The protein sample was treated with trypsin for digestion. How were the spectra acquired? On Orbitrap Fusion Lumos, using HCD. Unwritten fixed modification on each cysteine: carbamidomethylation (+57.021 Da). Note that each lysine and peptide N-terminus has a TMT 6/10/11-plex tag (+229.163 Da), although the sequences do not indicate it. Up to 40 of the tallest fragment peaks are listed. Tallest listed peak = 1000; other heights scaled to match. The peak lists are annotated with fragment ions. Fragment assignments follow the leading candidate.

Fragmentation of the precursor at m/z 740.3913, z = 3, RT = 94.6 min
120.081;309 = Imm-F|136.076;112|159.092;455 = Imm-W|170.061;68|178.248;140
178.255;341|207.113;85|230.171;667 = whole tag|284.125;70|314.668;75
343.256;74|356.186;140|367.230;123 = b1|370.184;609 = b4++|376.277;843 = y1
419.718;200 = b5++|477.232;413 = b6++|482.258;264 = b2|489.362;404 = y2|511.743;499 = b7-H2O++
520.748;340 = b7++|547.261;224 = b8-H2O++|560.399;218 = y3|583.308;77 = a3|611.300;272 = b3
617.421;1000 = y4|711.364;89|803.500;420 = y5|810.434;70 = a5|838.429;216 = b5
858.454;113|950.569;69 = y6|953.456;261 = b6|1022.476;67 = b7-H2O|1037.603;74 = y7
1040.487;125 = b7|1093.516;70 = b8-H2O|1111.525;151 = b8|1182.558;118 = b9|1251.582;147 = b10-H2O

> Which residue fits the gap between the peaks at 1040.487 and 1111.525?
The interval measures 71.038 and matches alanine (A), residue mass 71.037.

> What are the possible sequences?
1. HDEQVDSAASFWGAIK	0.99

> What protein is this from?
Integral membrane protein TerC (Dhaf_3292, B8G2G0), residues 94 to 109.

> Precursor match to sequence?
m/z (calc) = 740.3881; error = +4.3 ppm.